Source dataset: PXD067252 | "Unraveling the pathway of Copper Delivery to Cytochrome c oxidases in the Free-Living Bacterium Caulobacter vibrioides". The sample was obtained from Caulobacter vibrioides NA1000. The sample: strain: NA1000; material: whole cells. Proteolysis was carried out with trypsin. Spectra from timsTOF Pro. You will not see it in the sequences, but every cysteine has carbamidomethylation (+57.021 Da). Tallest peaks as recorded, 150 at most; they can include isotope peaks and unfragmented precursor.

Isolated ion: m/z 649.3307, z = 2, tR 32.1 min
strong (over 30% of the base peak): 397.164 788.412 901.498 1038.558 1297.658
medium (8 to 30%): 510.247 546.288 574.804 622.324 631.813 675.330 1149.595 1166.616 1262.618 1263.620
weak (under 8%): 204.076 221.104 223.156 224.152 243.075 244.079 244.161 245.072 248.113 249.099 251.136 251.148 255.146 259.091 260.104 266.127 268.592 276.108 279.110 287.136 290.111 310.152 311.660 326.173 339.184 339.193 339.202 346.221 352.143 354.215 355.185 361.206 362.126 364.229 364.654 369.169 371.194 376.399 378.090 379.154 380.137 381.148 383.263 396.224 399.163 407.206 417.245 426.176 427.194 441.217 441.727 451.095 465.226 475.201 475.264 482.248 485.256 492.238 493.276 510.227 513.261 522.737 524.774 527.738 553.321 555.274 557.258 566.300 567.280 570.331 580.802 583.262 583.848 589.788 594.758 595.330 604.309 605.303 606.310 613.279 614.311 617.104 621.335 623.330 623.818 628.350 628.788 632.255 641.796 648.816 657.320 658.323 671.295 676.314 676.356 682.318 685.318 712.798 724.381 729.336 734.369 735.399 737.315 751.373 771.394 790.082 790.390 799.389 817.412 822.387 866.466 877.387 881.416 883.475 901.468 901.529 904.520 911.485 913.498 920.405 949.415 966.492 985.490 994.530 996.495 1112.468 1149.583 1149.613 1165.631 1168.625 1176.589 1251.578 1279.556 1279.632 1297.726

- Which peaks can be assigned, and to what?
  417.245 -> y3 +LER; 546.288 -> y4 +E; 675.330 -> y5 +E; 788.412 -> y6 +L; 901.498 -> y7 +I; 1038.558 -> y8 +H; 1166.616 -> y9 +Q; 260.104 -> b2 +MQ; 397.164 -> b3 +H; 510.247 -> b4 +I; 881.416 -> b7 +LEE; 287.136 -> y2-NH3; 657.320 -> y5-H2O; 771.394 -> y6-NH3; 1149.595 -> y9-NH3; 574.804 -> y9-H2O^2+; 379.154 -> b3-H2O; 380.137 -> b3-NH3; 492.238 -> b4-H2O; 606.310 -> b5-NH3; 734.369 -> b6-H2O; 369.169 -> a3; 1297.658 -> prec; 223.156 -> internal HI-CO; 251.148 -> internal HI; 259.091 -> internal EE; 266.127 -> internal QH; 485.256 -> internal ILEE; 493.276 -> internal HILE

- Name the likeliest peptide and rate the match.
  MQHILEELER
Posterior probability: 99%
Next best: none in contention

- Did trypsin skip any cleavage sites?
  Zero missed sites.

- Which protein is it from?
  Propionyl-CoA carboxylase beta chain (CCNA_02054, A0A0H3CB02), residues 1 to 10.

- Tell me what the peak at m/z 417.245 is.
  Identity of m/z 417.245: y3 - the last 3 residues (LER), charge 1+.

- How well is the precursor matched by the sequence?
  The m/z should be 649.3321 in theory, so the error is -2.1 ppm.